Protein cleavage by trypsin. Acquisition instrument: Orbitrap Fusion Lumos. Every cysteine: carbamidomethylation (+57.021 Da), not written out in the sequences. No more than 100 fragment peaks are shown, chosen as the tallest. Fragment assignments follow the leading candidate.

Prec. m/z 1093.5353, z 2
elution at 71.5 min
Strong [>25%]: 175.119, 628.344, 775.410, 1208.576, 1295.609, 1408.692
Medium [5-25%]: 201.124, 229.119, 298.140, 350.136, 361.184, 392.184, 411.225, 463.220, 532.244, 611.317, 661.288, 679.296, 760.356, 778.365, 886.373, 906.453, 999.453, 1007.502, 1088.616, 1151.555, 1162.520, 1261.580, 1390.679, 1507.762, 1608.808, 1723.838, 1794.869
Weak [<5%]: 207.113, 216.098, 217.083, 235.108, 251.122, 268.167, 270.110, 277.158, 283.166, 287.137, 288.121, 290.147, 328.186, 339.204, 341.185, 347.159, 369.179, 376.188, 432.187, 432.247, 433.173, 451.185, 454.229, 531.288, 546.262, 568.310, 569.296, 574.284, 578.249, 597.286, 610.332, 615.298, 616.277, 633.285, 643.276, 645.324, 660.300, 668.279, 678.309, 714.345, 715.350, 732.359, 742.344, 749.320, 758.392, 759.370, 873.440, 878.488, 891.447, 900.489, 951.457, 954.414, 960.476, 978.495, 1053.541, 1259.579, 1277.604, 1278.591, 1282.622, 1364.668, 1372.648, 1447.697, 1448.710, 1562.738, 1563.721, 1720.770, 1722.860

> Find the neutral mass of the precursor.
2185.056 Da. Working: subtract the proton mass 1.00728 from the m/z, then multiply by 2.

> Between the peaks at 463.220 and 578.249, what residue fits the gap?
Peak-to-peak difference 115.029; matches asparagine (N) with deamidation, residue mass 115.027.

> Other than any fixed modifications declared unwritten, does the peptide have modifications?
Yes, the following: deamidation on N5.

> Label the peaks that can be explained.
y1+ (175.119) | a2+ (201.124) | YA-CO internal (207.113) | N(+0.98)T internal (217.083) | b2+ (229.119) | YA internal (235.108) | PGI internal (268.167) | AN(+0.98)T-H2O internal (270.110) | AN(+0.98)T internal (288.121) | y2+ (290.147) | PGIA internal (339.204) | YAN(+0.98) internal (350.136) | y3+ (361.184) | b3+ (392.184) | YAN(+0.98)T internal (451.185) | PGIAD internal (454.229) | b4+ (463.220) | y5+ (531.288) | b5+ (578.249) | y6-H2O+ (610.332) | y6-NH3+ (611.317) | y6+ (628.344) | b6-H2O+ (661.288) | b6+ (679.296) | y7-NH3+ (758.392) | b7-H2O+ (760.356) | y7+ (775.410) | b7+ (778.365) | b8-H2O+ (873.440) | b8+ (891.447) | y8+ (906.453) | b9-H2O+ (960.476) | y9+ (1007.502) | y11+ (1151.555) | b12-NH3+ (1162.520) | y12+ (1208.576) | y13-H2O+ (1277.604) | y13-NH3+ (1278.591) | y13+ (1295.609) | y14-H2O+ (1390.679) | y14+ (1408.692) | y15+ (1507.762) | y16+ (1608.808) | y17+ (1723.838) | y18+ (1794.869)

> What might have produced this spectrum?
  DLYAN(+0.98)TVLSGGSTMFPGIADR, almost certain, 99%

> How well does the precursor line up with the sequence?
m/z calculated: 1093.5253. Resulting error: +9.1 ppm.